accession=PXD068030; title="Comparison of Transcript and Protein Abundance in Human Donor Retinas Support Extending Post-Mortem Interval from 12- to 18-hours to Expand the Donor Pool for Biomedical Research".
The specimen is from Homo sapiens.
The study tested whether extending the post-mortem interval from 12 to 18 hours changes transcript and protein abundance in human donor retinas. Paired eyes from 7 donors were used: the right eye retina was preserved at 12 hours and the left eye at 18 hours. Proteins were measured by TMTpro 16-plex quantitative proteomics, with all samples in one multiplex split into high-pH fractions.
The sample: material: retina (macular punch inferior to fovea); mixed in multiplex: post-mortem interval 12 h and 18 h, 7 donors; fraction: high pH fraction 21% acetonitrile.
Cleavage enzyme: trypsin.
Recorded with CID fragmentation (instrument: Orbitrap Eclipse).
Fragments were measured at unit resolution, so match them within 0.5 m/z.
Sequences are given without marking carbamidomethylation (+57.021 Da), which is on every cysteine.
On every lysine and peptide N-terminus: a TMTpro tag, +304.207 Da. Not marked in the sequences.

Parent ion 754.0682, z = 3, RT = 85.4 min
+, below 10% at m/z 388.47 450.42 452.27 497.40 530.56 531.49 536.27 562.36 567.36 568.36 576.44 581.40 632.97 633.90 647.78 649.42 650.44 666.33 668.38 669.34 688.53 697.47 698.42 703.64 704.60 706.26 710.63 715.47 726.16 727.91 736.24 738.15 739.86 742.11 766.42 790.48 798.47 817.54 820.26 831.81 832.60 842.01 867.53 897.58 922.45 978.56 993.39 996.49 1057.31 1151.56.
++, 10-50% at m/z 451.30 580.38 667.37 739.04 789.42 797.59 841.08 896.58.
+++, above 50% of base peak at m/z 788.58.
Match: EEEMVASALETVSEK (confidence 99%)
Error: +1.2 ppm; Cleavages seen: 8 of 14; Protein: Vacuolar protein-sorting-associated protein 36 (VPS36, Q86VN1); Protein positions: 320-334; Measured neutral mass: 2259.183 Da; Residues whose order the peaks leave open: E1-A6, S7-A8
Explained peaks: 788.58 is b12-H2O++ | 667.37 is y3 | 451.30 is y1 | 841.08 is b13++ | 797.59 is b12++ | 580.38 is y2 | 739.04 is b11-H2O++ | 896.58 is b14-H2O++ | 632.97 is b9++ | 697.47 is b10++ | 668.38 is y3 iso1 | 567.36 is b8-H2O++ | 649.42 is y3-H2O | 831.81 is b13-H2O++ | 452.27 is y1 iso1 | 576.44 is b8++ | 766.42 is y4 | 867.53 is y5 | 581.40 is y2 iso1 | 993.39 is b6 | 650.44 is y3-H2O iso1